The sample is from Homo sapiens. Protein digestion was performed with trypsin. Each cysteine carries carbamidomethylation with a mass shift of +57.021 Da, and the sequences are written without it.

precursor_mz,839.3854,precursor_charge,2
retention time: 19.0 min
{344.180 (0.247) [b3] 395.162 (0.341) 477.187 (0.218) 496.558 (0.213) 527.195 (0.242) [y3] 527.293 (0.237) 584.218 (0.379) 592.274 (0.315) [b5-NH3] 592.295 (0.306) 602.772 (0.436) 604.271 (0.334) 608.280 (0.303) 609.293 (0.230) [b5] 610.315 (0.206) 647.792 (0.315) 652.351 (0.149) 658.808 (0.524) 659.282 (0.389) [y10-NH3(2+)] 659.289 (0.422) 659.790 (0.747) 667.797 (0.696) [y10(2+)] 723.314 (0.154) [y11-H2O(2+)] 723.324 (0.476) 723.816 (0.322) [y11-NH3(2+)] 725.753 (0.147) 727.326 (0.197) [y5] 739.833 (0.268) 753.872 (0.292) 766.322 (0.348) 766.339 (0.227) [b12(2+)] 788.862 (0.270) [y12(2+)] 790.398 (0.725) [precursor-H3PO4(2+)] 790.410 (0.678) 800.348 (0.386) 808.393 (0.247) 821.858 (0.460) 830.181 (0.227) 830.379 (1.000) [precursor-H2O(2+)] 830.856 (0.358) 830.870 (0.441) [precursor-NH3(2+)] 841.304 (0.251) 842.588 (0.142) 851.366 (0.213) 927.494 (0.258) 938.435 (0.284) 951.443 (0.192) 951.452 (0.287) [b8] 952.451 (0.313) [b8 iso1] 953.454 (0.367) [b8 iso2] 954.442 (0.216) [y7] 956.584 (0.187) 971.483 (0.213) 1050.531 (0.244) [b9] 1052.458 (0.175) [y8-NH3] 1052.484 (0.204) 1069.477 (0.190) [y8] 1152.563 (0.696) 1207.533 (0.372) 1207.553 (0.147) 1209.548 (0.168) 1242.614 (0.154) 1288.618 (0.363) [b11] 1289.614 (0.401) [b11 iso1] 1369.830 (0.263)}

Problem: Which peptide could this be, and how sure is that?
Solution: TLEQHDNIVTHY(+79.97)K
Probability: 99%

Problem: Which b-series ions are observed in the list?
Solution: b3, b5, b8, b9, b11 and b12.